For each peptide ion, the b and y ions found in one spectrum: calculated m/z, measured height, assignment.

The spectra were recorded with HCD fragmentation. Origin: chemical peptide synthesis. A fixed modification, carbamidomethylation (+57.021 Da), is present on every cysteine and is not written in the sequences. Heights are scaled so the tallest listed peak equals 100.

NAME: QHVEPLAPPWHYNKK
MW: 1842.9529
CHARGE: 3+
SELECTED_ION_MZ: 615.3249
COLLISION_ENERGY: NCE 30
  Peak m/z      Abund      label
================================
   147.113         16         y1
   266.125          9         b2
   275.208          2         y2
   296.148          2       b5^2
   365.193         10         b3
   389.251          3         y3
   436.735          2       b8^2
   486.756         13       y7^2
   494.236         10         b4
   535.283        100       y8^2
   552.314          7         y4
   570.801          8       y9^2
   591.289          3         b5
   675.870         25      y11^2
   689.373         10         y5
   704.373          6         b6
   740.391          3      y12^2
   775.410         19         b7
   789.925          6      y13^2
   875.452         10         y6
   972.505         31         y7
  1069.558         39         y8
  1140.595          6         y9
END

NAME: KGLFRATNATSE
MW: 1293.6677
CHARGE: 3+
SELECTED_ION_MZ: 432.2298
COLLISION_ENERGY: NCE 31
  Peak m/z      Abund      label
================================
   148.060        100         y1
   186.124          3         b2
   235.092         74         y2
   299.208          2         b3
   336.140          2         y3
   387.735          5       b7^2
   444.756         46       b8^2
   480.275         47       b9^2
   530.799         25      b10^2
   574.315         10      b11^2
   602.377          2         b5
   673.414          1         b6
   888.505          9         b8
   959.542          9         b9
END

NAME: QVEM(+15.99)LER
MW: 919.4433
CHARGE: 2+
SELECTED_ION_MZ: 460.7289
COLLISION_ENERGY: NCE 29
  Peak m/z      Abund      label
================================
   175.119         53         y1
   228.134         12         b2
   282.644          8       y4^2
   304.162         56         y2
   347.165          9       y5^2
   357.177          1         b3
   396.700          4       y6^2
   417.246         78         y3
   564.281         51         y4
   693.324        100         y5
   746.339          1         b6
   792.392         12         y6
END

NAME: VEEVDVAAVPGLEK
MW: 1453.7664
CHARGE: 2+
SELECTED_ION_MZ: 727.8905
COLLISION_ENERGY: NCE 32
  Peak m/z      Abund      label
================================
   147.113          1         y1
   229.118         41         b2
   276.155          4         y2
   358.161         33         b3
   389.239          2         y3
   446.261          3         y4
   457.229          4         b4
   543.314        100         y5
   572.256         11         b5
   642.382         13         y6
   671.325          2         b6
   713.419         18         y7
   742.362          1         b7
   784.456         34         y8
   813.399          3         b8
   883.525         10         y9
   912.467          1         b9
   998.552         24        y10
  1097.620          9        y11
  1226.663          7        y12
  1355.705          1        y13
END

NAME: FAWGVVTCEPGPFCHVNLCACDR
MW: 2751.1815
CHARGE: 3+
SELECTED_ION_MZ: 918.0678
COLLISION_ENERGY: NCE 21
  Peak m/z      Abund      label
================================
   175.119          4         y1
   219.113          7         b2
   405.192         11         b3
   462.214         21         b4
   561.282         32         b5
   652.768          2      y10^2
   660.350         25         b6
   761.398          7         b7
   851.866         70      y14^2
   916.387         15      y15^2
   921.429          6         b8
   996.403         29      y16^2
  1046.926         90      y17^2
  1050.471          9         b9
  1096.461        100      y18^2
  1145.995         17      y19^2
  1174.506         40      y20^2
  1267.545          8      y21^2
END

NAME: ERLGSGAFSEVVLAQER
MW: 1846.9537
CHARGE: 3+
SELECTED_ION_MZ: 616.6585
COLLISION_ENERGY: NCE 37
  Peak m/z      Abund      label
================================
   175.119         42         y1
   252.132          2       y4^2
   286.151          6         b2
   304.162          5         y2
   336.177          2       b7^2
   358.208          1       y6^2
   409.711          2       b8^2
   432.220         16         y3
   453.227          3       b9^2
   503.257         67         y4
   543.289          2         b5
   600.310         12         b6
   616.341        100         y5
   616.817          2      b12^2
   653.344          5      y12^2
   671.347         40         b7
   715.410         72         y6
   814.478         25         y7
   818.416         22         b8
   905.448         12         b9
   943.521          7         y8
  1030.553          6         y9
  1034.490         61        b10
  1133.559         15        b11
  1232.627          4        b12
END

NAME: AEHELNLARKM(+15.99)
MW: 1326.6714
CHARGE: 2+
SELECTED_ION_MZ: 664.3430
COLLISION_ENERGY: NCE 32
  Peak m/z      Abund      label
================================
   166.053         45         y1
   201.087         13         b2
   294.148          8         y2
   338.146         69         b3
   450.249          9         y3
   467.188         62         b4
   521.286         17         y4
   564.303        100       y9^2
   580.273         21         b5
   581.820         18      b10^2
   628.824          9      y10^2
   634.370         17         y5
   694.315         11         b6
   748.413         44         y6
   807.400         11         b7
   861.497         73         y7
   878.437          7         b8
   990.540         63         y8
  1034.538          9         b9
  1127.599          9         y9
END

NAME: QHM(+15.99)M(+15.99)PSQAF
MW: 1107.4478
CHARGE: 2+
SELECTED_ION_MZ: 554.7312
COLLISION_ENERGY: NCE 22
  Peak m/z      Abund      label
================================
   166.086         25         y1
   237.123         31         y2
   365.182          7         y3
   436.673         28       b7^2
   472.192        100       b8^2
   549.267         15         y5
   560.196         13         b4
   744.280          8         b6
   872.339         31         b7
   943.376         17         b8
END

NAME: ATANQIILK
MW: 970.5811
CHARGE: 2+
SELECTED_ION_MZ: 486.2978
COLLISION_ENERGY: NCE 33
  Peak m/z      Abund      label
================================
   147.113         43         y1
   173.092         60         b2
   260.197         44         y2
   358.172          4         b4
   364.737          2       y6^2
   373.281         39         y3
   400.255          2       y7^2
   450.779          2       y8^2
   486.365         26         y4
   599.315          3         b6
   614.424         19         y5
   728.466         70         y6
   799.504        100         y7
   900.551          9         y8
END